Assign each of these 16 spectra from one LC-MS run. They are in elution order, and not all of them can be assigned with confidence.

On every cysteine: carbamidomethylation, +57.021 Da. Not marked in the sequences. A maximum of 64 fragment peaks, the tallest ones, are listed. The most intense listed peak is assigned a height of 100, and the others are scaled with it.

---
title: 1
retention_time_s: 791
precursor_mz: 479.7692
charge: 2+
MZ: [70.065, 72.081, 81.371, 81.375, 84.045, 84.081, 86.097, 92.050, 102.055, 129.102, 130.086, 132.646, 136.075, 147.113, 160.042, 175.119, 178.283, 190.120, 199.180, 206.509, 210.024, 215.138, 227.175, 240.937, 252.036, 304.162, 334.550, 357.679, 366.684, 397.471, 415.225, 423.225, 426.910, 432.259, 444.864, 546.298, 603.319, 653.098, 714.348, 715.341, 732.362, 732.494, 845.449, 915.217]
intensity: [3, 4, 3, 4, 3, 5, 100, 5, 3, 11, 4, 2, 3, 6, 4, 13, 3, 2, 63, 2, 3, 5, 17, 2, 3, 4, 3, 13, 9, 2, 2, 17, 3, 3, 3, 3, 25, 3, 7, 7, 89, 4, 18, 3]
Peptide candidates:
#1 IIEGNKER - almost certain, 99%
Calculated monoisotopic mass: 957.5243 Da
Marked peaks: Imm-L/I = 86.097; y6 = 732.362; a2 = 199.180; y5 = 603.319; y7 = 845.449; b2 = 227.175; y7^2 = 423.225; y1 = 175.119; y6-H2O^2 = 357.679; y6^2 = 366.684; y6-NH3 = 715.341; y6-H2O = 714.348; Imm-K-NH3 = 84.081; y2 = 304.162; Imm-E = 102.055; y3 = 432.259; Imm-E-H2O = 84.045; y4 = 546.298; y3-NH3 = 415.225

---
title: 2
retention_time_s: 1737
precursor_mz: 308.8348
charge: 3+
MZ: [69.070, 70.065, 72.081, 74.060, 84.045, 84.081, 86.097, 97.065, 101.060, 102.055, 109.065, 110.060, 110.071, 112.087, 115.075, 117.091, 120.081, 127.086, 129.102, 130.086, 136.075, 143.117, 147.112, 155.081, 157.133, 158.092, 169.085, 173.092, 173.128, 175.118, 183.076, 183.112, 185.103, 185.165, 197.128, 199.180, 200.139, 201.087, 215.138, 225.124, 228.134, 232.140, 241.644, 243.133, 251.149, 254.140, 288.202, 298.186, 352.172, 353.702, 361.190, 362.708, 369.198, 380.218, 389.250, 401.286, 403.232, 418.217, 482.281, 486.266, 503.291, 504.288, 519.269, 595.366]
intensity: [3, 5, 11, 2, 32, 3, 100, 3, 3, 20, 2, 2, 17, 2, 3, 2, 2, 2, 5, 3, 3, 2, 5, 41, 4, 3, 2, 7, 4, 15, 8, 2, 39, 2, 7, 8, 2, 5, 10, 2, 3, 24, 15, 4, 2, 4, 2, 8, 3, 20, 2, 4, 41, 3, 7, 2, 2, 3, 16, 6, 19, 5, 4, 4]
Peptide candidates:
#1 EAELIHGR - almost certain, 99%
Calculated monoisotopic mass: 923.4825 Da
Marked peaks: Imm-L/I = 86.097; y3 = 369.198; y3^2 = 185.103; Imm-E-H2O = 84.045; y2 = 232.140; a1 = 102.055; y6-H2O^2 = 353.702; Imm-H = 110.071; y4 = 482.281; y4^2 = 241.644; y1 = 175.118; int EL-CO = 215.138; y5^2 = 298.186; b2-H2O = 183.076; a2 = 173.092; b2 = 201.087; y6^2 = 362.708; int EL = 243.133; y5 = 595.366; y3-NH3 = 352.172; y1-NH3 = 158.092; int EL-H2O = 225.124; int IH = 251.149; Imm-R-NH3 = 112.087

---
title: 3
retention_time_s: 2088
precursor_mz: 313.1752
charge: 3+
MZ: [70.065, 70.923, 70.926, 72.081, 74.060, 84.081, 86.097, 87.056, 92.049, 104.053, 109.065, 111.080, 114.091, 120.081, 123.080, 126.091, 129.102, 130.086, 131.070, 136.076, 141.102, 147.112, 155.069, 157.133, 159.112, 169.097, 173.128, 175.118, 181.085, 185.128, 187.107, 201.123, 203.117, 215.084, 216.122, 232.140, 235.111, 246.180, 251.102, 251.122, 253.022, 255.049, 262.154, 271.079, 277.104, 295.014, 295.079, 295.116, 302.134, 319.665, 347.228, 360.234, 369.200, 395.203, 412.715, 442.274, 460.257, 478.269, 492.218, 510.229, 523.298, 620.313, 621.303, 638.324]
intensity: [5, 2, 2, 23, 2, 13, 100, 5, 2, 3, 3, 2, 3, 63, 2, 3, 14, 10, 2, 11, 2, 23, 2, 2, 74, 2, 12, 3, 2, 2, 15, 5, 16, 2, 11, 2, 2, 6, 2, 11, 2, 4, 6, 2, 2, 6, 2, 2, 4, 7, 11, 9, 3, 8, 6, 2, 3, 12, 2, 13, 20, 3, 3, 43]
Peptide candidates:
#1 LSVDYGRK - almost certain, 99%
Calculated monoisotopic mass: 936.5029 Da
Marked peaks: Imm-L/I = 86.097; int SV-CO = 159.112; y5 = 638.324; y1 = 147.112; Imm-V = 72.081; y4 = 523.298; int SV = 187.107; y1-H2O = 129.102; Imm-K-NH3 = 84.081; a2 = 173.128; Imm-Y = 136.076; y1-NH3 = 130.086; y3 = 360.234; y5^2 = 319.665; y4^2 = 262.154; y7^2 = 412.715; b2 = 201.123; int SVD = 302.134; y6^2 = 369.200; y5-NH3 = 621.303; y5-H2O = 620.313; int SV-H2O = 169.097; int DYGR = 492.218; y1^2 = 74.060

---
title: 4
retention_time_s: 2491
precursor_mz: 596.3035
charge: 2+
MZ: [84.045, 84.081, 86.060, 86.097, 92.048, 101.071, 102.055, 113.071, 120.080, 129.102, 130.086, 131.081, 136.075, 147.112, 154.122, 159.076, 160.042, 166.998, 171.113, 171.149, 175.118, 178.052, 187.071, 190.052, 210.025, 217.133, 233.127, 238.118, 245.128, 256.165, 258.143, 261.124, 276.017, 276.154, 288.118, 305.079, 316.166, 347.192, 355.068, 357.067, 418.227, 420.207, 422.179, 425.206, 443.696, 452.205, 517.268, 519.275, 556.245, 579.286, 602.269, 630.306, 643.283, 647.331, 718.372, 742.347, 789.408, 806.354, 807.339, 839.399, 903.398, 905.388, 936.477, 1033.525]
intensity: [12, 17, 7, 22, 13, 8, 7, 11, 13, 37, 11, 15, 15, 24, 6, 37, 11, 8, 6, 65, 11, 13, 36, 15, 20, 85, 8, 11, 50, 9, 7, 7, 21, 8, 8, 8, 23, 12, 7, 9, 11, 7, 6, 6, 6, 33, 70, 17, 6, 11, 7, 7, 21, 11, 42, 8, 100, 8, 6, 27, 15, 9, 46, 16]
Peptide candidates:
#1 GTPFAAQTAAEK - almost certain, 99%
Calculated monoisotopic mass: 1190.5932 Da
Marked peaks: y8 = 789.408; y10^2 = 517.268; y9 = 936.477; y7 = 718.372; b2 = 159.076; y1-H2O = 129.102; y1 = 147.112; int PFA = 316.166; Imm-K-NH3 = 84.081; y5 = 519.275; y10 = 1033.525; a2 = 131.081; Imm-F = 120.080; y3 = 347.192; Imm-E-H2O = 84.045; y4 = 418.227; y6 = 647.331; y1-NH3 = 130.086; b3-H2O = 238.118; Imm-Q = 101.071; y2 = 276.154; y6-NH3 = 630.306; y2-H2O = 258.143; Imm-E = 102.055

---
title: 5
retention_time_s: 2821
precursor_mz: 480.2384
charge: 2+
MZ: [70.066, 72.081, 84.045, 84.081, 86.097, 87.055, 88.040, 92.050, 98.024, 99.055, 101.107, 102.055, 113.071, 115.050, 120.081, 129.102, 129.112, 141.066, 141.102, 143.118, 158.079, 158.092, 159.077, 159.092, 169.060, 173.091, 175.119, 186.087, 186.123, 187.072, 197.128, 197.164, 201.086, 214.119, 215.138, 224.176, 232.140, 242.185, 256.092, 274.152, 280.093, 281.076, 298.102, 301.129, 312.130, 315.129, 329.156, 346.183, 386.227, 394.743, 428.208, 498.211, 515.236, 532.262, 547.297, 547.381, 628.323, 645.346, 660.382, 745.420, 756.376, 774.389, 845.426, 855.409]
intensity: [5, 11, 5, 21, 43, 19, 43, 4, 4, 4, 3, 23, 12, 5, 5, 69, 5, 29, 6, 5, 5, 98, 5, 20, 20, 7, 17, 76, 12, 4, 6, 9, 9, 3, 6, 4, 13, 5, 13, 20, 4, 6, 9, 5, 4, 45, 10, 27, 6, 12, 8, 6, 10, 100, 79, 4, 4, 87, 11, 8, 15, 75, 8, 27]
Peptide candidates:
#1 NAEIWNGR - almost certain, 99%
Calculated monoisotopic mass: 958.4621 Da
Marked peaks: y4 = 532.262; a2 = 158.092; y5 = 645.346; b2 = 186.087; y6 = 774.389; b3 = 315.129; Imm-L/I = 86.097; y3 = 346.183; Imm-E = 102.055; Imm-W = 159.092; b2-NH3 = 169.060; a1 = 87.055; y1 = 175.119; y6-H2O = 756.376; y2 = 232.140; y4-NH3 = 515.236; y3-NH3 = 329.156; int AE = 201.086; b3-NH3 = 298.102; y7 = 845.426; int AE-CO = 173.091; Imm-E-H2O = 84.045; int WN = 301.129; Imm-R = 129.112; y5-NH3 = 628.323

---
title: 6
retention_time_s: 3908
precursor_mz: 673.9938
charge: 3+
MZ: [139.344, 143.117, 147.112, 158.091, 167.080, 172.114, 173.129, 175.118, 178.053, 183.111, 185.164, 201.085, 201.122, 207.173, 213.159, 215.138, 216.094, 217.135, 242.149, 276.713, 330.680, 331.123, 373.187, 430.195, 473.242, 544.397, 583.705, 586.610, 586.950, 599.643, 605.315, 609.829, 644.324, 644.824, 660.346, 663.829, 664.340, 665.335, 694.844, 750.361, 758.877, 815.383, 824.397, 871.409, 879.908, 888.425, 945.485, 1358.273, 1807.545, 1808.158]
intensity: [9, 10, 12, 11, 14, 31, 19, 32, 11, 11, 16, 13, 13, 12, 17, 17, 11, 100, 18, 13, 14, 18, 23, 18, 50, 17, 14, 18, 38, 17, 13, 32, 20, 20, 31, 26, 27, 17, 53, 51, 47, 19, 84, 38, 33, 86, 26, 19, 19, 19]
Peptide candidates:
#1 MIQMQTNLDVADNSGARR - highly likely, 90%
Calculated monoisotopic mass: 2018.9626 Da
Marked peaks: a2 = 217.135; y16^2 = 888.425; y15^2 = 824.397; y13^2 = 694.844; y14-NH3^2 = 750.361; y9^2 = 473.242; y14^2 = 758.877; y16-NH3^2 = 879.908; y1 = 175.118; y6 = 660.346; y9 = 945.485; b3 = 373.187; y12^2 = 644.324; y12^2 iso1 = 644.824; y15-H2O^2 = 815.383; int IQ = 242.149; y6^2 = 330.680; y1-NH3 = 158.091

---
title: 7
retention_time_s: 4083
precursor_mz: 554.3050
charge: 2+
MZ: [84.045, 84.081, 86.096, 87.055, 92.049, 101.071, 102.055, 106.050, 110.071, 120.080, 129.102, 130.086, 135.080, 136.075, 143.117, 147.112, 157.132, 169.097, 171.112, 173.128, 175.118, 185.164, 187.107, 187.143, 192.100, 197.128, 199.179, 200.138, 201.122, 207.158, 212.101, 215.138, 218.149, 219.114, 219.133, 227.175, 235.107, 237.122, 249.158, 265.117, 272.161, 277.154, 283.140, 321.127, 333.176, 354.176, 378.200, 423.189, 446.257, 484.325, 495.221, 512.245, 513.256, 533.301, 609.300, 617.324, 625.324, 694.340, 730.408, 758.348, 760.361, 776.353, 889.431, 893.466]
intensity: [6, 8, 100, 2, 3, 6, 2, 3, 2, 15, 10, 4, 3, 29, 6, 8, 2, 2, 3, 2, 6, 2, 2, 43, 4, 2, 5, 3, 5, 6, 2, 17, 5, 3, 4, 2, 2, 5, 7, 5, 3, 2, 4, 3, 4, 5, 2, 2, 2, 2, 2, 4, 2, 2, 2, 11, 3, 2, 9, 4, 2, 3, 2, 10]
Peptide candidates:
#1 TLYLGNIDAK - about even, 50%
#2 TLYLGNLDAK - about even, 50%
Marked peaks for the first candidate: Imm-L/I = 86.096; a2 = 187.143; Imm-Y = 136.075; b2 = 215.138; y6 = 617.324; y1-H2O = 129.102; y8 = 893.466; y7 = 730.408; y1 = 147.112; Imm-K-NH3 = 84.081; int LY-CO = 249.158; int LG-CO = 143.117; y2-NH3 = 201.122; y2 = 218.149; y3 = 333.176; y1-NH3 = 130.086; int LG = 171.112; y2-H2O = 200.138; Imm-N = 87.055; b2-H2O = 197.128; y4 = 446.257; int LY = 277.154; b3 = 378.200

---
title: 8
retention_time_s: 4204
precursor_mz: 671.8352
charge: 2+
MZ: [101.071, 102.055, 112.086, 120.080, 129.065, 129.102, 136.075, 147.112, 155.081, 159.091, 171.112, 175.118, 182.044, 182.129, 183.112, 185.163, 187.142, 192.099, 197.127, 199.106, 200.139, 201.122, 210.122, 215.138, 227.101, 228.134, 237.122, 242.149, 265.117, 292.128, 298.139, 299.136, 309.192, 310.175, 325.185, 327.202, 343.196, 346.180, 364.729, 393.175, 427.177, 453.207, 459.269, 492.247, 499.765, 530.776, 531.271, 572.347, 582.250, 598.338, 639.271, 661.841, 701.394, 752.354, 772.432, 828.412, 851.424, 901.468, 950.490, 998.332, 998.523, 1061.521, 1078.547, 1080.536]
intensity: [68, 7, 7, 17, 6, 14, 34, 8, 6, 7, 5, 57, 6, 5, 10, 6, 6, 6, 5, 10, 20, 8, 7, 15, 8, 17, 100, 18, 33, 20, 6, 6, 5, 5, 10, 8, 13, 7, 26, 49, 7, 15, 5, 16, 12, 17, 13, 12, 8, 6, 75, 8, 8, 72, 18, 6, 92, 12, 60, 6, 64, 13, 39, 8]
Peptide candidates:
#1 TYQVVLGEYDR - almost certain, 99%
Calculated monoisotopic mass: 1341.6565 Da
Marked peaks: a2 = 237.122; y7 = 851.424; y5 = 639.271; y6 = 752.354; Imm-Q = 101.071; y8 = 950.490; y1 = 175.118; b3 = 393.175; y9 = 1078.547; Imm-Y = 136.075; b2 = 265.117; int YQ = 292.128; int QV-CO = 200.139; y9-H2O^2 = 530.776; int QV = 228.134; b4 = 492.247; y3 = 453.207; y9-NH3 = 1061.521; int QVV = 327.202; y4 = 582.250; Imm-E = 102.055; Imm-R-NH3 = 112.086; int LG = 171.112

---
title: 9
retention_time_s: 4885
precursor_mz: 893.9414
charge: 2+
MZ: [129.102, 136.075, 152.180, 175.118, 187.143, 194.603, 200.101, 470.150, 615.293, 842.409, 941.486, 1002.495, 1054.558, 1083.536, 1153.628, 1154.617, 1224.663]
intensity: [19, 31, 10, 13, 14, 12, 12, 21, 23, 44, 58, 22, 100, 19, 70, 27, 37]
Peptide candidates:
#1 FDDNAAVIVNLDNNPR - highly likely, 90%
Calculated monoisotopic mass: 1785.8646 Da
Marked peaks: y9 = 1054.558; y10 = 1153.628; y8 = 941.486; y7 = 842.409; y11 = 1224.663; y1 = 175.118

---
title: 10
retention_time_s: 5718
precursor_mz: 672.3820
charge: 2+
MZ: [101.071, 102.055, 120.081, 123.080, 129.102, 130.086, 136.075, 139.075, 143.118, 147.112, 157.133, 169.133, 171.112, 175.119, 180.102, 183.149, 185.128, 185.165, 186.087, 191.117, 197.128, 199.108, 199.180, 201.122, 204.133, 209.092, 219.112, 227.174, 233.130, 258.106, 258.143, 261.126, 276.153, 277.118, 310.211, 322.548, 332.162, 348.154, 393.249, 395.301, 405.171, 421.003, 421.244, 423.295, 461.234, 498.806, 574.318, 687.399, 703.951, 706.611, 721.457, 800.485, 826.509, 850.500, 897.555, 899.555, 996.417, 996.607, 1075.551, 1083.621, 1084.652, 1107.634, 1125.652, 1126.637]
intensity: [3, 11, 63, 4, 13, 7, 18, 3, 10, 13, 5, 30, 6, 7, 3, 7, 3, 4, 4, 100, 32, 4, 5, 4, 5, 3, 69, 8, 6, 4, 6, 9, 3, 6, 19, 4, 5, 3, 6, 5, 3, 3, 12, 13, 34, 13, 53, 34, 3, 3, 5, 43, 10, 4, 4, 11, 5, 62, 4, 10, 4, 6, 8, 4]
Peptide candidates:
#1 AFEPVLILGQEK - almost certain, 99%
Calculated monoisotopic mass: 1342.7497 Da
Marked peaks: a2 = 191.117; b2 = 219.112; Imm-F = 120.081; y9 = 996.607; y5 = 574.318; y7 = 800.485; y4 = 461.234; y6 = 687.399; int PV = 197.128; int PV-CO = 169.133; int PVL = 310.211; y1 = 147.112; y9^2 = 498.806; y1-H2O = 129.102; int PVLI = 423.295; Imm-E = 102.055; y8 = 899.555; int LG-CO = 143.118; y10 = 1125.652; int LI = 227.174; y1-NH3 = 130.086; int FE = 277.118; y2-H2O = 258.143; y10-H2O = 1107.634; int LG = 171.112; int LI-CO = 199.180; int GQ = 186.087; int QE = 258.106; b3 = 348.154; y2 = 276.153; Imm-Q = 101.071

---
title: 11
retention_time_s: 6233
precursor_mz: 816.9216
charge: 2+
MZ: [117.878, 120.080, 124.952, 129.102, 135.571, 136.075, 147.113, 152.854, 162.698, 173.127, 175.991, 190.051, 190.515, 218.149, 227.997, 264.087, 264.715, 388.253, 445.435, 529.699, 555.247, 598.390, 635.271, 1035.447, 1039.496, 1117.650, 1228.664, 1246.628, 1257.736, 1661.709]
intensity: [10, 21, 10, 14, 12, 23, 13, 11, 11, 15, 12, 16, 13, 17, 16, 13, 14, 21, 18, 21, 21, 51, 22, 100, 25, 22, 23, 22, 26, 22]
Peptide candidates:
#1 REPGDFAFDPLGLAK - highly likely, 90%
Calculated monoisotopic mass: 1631.8308 Da
Marked peaks: b9 = 1035.447; y6 = 598.390; b5 = 555.247; y4 = 388.253; Imm-F = 120.080; y2 = 218.149; y1-H2O = 129.102; y1 = 147.113

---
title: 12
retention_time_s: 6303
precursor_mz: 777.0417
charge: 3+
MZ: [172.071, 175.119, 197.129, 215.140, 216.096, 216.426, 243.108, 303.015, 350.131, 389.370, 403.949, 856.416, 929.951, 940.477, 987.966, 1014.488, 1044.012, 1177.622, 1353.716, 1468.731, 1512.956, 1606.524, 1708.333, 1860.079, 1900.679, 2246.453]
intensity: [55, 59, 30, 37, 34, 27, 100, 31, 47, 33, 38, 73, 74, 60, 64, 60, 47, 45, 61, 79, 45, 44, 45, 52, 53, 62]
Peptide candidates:
#1 NGALDFGWDTFDEETKLSKR - highly likely, 90%
Calculated monoisotopic mass: 2328.1022 Da
Marked peaks: b3 = 243.108; y12 = 1468.731; y15^2 = 929.951; y14^2 = 856.416; y11 = 1353.716; y1 = 175.119; b2 = 172.071; y17^2 = 1044.012

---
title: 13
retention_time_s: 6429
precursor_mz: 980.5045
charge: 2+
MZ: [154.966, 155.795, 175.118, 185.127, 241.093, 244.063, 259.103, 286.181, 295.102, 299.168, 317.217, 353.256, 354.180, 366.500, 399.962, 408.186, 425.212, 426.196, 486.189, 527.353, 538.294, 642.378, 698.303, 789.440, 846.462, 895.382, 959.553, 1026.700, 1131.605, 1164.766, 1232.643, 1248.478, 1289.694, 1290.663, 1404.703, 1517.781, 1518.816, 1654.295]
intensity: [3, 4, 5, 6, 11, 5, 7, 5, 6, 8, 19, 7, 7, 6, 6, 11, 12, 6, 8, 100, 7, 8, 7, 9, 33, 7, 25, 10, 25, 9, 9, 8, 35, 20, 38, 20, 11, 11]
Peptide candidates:
#1 LANGTVDGTGDIGFDPLGLK - almost certain, 99%
Calculated monoisotopic mass: 1958.9949 Da
Marked peaks: y5 = 527.353; y14 = 1404.703; y13 = 1289.694; y8 = 846.462; y11 = 1131.605; y9 = 959.553; y3 = 317.217; y7 = 789.440; y12 = 1232.643; b3 = 299.168; y6 = 642.378; b6-H2O = 538.294; b2 = 185.127

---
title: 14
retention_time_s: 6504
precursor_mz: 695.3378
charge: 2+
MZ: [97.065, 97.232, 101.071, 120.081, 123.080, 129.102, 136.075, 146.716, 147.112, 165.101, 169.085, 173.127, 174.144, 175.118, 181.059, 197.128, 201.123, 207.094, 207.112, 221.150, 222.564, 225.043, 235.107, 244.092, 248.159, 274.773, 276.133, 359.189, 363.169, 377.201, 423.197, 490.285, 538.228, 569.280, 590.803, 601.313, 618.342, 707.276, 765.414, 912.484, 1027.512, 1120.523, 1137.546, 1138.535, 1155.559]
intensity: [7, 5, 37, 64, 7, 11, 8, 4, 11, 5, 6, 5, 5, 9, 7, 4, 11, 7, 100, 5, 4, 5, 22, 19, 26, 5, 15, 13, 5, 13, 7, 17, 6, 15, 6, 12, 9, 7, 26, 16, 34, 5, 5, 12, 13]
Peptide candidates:
#1 SFQDFFQLETK - almost certain, 99%
Calculated monoisotopic mass: 1388.6612 Da
Marked peaks: a2 = 207.112; Imm-F = 120.081; Imm-Q = 101.071; y8 = 1027.512; y2 = 248.159; y6 = 765.414; b2 = 235.107; int QD = 244.092; y4 = 490.285; y7 = 912.484; y9-H2O^2 = 569.280; int FQ = 276.133; y3 = 377.201; y9 = 1155.559; y3-H2O = 359.189; y9-NH3 = 1138.535; y5-NH3 = 601.313; y1 = 147.112; y1-H2O = 129.102; y5 = 618.342; int FQDF = 538.228; y9-H2O = 1137.546; b3 = 363.169

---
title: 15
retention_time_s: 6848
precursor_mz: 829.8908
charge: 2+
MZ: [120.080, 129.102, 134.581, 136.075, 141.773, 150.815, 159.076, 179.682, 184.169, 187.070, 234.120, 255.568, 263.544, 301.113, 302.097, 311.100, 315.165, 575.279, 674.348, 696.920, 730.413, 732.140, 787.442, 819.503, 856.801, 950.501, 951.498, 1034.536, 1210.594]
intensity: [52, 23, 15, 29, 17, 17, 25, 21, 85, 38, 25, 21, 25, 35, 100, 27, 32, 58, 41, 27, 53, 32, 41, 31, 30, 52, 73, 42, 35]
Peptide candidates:
#1 DADFLM(ox)YLVNEQGK - almost certain, 99%
Calculated monoisotopic mass: 1657.7658 Da
Marked peaks: b3 = 302.097; y5 = 575.279; y8 = 950.501; Imm-F = 120.080; y7 = 787.442; y6 = 674.348; b2 = 187.070; y10 = 1210.594; y3-NH3 = 315.165; Imm-Y = 136.075; a2 = 159.076; y1-H2O = 129.102

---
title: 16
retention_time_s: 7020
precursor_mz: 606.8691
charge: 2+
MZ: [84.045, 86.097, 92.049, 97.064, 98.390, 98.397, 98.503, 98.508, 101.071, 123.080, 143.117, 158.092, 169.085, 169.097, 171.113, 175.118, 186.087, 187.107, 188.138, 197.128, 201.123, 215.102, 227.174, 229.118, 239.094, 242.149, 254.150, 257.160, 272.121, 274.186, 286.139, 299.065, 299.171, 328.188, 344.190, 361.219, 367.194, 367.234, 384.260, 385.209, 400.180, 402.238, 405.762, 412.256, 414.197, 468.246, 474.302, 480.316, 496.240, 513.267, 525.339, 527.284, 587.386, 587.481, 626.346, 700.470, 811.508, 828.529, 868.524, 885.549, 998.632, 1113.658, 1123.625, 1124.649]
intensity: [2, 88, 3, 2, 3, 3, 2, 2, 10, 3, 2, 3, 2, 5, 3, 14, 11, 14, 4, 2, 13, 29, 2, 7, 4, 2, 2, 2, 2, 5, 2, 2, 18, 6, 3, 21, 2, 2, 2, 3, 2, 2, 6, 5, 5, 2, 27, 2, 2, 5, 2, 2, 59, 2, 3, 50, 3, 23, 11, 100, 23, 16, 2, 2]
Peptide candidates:
#1 VDIGQILLSVR - about even, 50%
#2 VDIGQILISVR - about even, 50%
Marked peaks for the first candidate: y8 = 885.549; Imm-L/I = 86.097; y5 = 587.386; y6 = 700.470; b2 = 215.102; y4 = 474.302; y7 = 828.529; y9 = 998.632; y3 = 361.219; int IGQ = 299.171; y10 = 1113.658; y1 = 175.118; a2 = 187.107; int LS = 201.123; y8-NH3 = 868.524; int GQ = 186.087; Imm-Q = 101.071; int DI = 229.118; b3 = 328.188; y7-H2O^2 = 405.762; int IGQI = 412.256; b5 = 513.267; int DIGQ = 414.197; y2 = 274.186; int IG = 171.113; y3-NH3 = 344.190; y1-NH3 = 158.092; b4 = 385.209; y7-NH3 = 811.508; b6 = 626.346; int IL = 227.174; int DIG = 286.139; Imm-Q-NH3 = 84.045; int IG-CO = 143.117; b5-NH3 = 496.240; int QI = 242.149; y2-NH3 = 257.160; b4-H2O = 367.194

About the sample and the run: Metaproteomics of free-living bacterioplankton (0.2–3 µm) during a North Sea spring phytoplankton bloom, sampled at 7 am and 9 pm on three consecutive days to resolve semi-diurnal changes, plus single morning samples six days before and four days after to capture longer-term changes. Each filter was analysed in replicate by gel fractionation LC-MS/MS. Seawater sequentially filtered (10, 3, 0.2 µm); 0.2 µm filter proteins extracted, TCA precipitated, SDS-PAGE separated into 20 gel slices, in-gel trypsin digestion; label-free LC-MS/MS on Q Exactive. The sample: organism: bacterioplankton community (unclassified bacteria); material: seawater, 0.2-3 µm filter fraction (free-living bacteria); setting: coastal North Sea, 1 m depth, spring phytoplankton bloom; time: sampling day 7; time of day: 9 pm (late); fraction: gel slice 19. Proteins were cut into peptides with trypsin. Mass spectrometer Q Exactive, fragmentation HCD.